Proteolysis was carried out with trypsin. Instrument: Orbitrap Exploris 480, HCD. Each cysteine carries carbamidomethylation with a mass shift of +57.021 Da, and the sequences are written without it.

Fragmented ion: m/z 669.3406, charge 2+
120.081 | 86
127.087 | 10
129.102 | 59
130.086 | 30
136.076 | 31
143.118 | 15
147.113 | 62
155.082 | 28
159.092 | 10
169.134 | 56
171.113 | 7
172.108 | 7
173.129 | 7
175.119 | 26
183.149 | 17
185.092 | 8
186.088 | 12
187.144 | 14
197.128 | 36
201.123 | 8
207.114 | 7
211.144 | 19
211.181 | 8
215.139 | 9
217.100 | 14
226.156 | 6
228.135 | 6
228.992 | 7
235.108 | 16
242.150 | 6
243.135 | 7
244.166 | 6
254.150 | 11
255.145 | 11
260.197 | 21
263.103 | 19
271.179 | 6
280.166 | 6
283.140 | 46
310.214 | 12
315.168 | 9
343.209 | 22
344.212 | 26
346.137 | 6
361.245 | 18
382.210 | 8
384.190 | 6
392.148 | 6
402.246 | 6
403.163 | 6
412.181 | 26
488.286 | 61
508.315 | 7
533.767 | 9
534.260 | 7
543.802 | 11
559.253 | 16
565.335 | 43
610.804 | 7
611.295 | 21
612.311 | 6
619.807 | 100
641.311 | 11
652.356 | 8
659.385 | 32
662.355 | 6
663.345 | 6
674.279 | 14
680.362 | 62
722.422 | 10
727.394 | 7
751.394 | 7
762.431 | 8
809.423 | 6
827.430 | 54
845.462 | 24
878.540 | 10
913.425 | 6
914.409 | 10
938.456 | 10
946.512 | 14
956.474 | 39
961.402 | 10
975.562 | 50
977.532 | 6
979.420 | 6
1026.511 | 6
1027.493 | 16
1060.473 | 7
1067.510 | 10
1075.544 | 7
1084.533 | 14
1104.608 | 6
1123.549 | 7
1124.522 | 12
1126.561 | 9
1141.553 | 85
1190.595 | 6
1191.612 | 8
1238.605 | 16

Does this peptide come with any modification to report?
No, there is none to report.

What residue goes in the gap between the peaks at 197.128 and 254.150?
The interval measures 57.022 and matches glycine (G), residue mass 57.021.

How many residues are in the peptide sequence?
12 residues.

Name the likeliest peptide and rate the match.
1. VPGQEFDGFTLK 0.99

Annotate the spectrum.
y1 = 147.113 | y2 = 260.197 | y3 = 361.245 | y4 = 508.315 | y5 = 565.335 | y6 = 680.362 | y7 = 827.430 | y8 = 956.474 | y9 = 1084.533 | y10 = 1141.553 | y11 = 1238.605 | y11^2 = 619.807 | b2 = 197.128 | b3 = 254.150 | b4 = 382.210 | y1-H2O = 129.102 | y1-NH3 = 130.086 | y6-H2O = 662.355 | y7-H2O = 809.423 | y8-H2O = 938.456 | y9-NH3 = 1067.510 | y9-H2O^2 = 533.767 | y9-NH3^2 = 534.260 | y10-H2O = 1123.549 | y10-NH3 = 1124.522 | y11-H2O^2 = 610.804 | y11-NH3^2 = 611.295 | b10-H2O = 1060.473 | a2 = 169.134 | a3 = 226.156 | internal-PG-CO = 127.087 | internal-PG = 155.082 | internal-GQ = 186.088 | internal-TL-CO = 187.144 | internal-TL = 215.139 | internal-FD-CO = 235.108 | internal-FD = 263.103 | internal-PGQ = 283.140 | internal-EFD = 392.148 | internal-PGQE = 412.181 | internal-PGQEF = 559.253 | internal-PGQEFD = 674.279 | imm(F) = 120.081

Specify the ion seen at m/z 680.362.
The m/z 680.362 peak is y6, meaning the last 6 residues (DGFTLK), charge 1+.

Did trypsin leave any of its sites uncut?
The peptide contains none.

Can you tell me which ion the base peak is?
The ion y11^2 gives the peak at m/z 619.807; it corresponds to the last 11 residues (PGQEFDGFTLK), charge 2+.